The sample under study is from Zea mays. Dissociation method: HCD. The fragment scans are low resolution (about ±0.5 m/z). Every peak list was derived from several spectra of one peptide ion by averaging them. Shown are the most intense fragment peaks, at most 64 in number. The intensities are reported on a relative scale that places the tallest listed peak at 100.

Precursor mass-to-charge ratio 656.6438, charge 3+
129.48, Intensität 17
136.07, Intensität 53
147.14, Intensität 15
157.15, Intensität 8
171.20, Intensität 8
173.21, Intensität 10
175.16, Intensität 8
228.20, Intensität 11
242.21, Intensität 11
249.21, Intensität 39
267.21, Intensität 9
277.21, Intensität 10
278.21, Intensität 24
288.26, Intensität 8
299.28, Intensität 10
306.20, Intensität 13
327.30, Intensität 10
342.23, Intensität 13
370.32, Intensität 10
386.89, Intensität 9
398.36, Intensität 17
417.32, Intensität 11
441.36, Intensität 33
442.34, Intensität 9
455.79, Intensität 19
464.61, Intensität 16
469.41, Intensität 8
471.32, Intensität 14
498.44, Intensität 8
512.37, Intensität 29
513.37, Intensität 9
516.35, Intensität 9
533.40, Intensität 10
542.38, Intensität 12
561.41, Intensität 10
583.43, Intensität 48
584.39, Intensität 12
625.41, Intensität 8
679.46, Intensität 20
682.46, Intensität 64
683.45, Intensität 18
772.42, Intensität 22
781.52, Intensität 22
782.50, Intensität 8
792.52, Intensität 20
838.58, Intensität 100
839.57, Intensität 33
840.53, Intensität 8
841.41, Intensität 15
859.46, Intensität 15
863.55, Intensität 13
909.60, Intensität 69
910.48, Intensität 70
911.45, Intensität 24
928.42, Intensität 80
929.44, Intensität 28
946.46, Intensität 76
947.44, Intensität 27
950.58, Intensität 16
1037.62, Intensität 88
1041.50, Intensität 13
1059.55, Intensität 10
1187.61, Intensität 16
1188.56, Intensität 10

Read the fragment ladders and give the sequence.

The precursor appears at m/z 656.6438 with charge 3+; its neutral mass is 1966.910 Da.

Beginning at water plus a proton (19.018), read the y ions from the C-terminus:
y1 147.14: +128.12 = K/Q
y2 278.21: +131.07 = M
y3 441.36: +163.15 = Y
y4 512.37: +71.01 = A
y5 583.43: +71.06 = A
y6 682.46: +99.03 = V
y7 781.52: +99.06 = V
y8 838.58: +57.06 = G
y9 909.60: +71.02 = A
From the last y ion to the whole peptide (MH+): 1058.32 = a stretch of undetermined residues

b ions: N-terminus first, starting mass one proton (1.007):
b? 342.23: +341.22 = a stretch of undetermined residues
b? 471.32: +129.09 = E
b? 542.38: +71.06 = A
b? 772.42: +230.04 = possibly D + D, or E + T, or M + V (order not shown)
b? 859.46: +87.04 = S
b? 946.46: +87.00 = S
b? 1059.55: +113.09 = L/I
b? 1187.61: +128.06 = possibly K/Q, or A + G (order not shown)

Reading, N- to C-terminus: [341.22 Da]EA[230.04 Da]SSLAGVVAAYM(K/Q) (unresolved stretches are given as masses). Leu and Ile weigh the same, so both are written L.

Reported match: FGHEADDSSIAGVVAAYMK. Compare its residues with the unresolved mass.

FGH accounts for the 341.22 gap (calc. 341.149).
DD accounts for the 230.04 gap (calc. 230.054).
Whole peptide: calculated 1966.909 Da, measured 1966.910.

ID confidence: 99%
Assigned peaks:
136.07	immonium Y
147.14	y1
278.21	y2
342.23	b3
386.89	b7++
441.36	y3
442.34	y3 13C
471.32	b4
512.37	y4
513.37	y4 13C
542.38	b5
583.43	y5
584.39	y5 13C
682.46	y6
683.45	y6 13C
772.42	b7
781.52	y7
782.50	y7 13C
838.58	y8
839.57	y8 13C
841.41	b8-H2O
859.46	b8
909.60	y9
928.42	b9-H2O
929.44	b9-H2O 13C
946.46	b9
947.44	b9 13C
1041.50	b10-H2O
1059.55	b10
1187.61	b12
1188.56	b12 13C